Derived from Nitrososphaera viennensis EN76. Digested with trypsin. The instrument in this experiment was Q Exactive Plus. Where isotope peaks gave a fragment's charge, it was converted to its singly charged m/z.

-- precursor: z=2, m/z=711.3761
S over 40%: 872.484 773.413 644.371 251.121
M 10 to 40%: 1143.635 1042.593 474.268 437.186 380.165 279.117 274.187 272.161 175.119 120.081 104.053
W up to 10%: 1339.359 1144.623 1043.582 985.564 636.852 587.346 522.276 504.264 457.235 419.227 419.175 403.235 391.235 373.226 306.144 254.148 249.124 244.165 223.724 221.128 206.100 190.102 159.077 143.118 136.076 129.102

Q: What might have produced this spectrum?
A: MFTGIVEGLAEVR
Match confidence: 99%

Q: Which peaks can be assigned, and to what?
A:
* 104.053 = imm M
* 120.081 = imm F
* 159.077 = internal-TG
* 175.119 = y1
* 221.128 = internal-FT-CO
* 249.124 = internal-FT
* 251.121 = a2
* 254.148 = internal-TGI-H2O
* 272.161 = internal-TGI
* 274.187 = y2
* 279.117 = b2
* 306.144 = internal-FTG
* 380.165 = b3
* 403.235 = y3
* 419.175 = b4-H2O
* 419.227 = internal-FTGI
* 437.186 = b4
* 457.235 = y4-NH3
* 474.268 = y4
* 587.346 = y5
* 636.852 = y12-H2O^2
* 644.371 = y6
* 773.413 = y7
* 872.484 = y8
* 985.564 = y9
* 1042.593 = y10
* 1143.635 = y11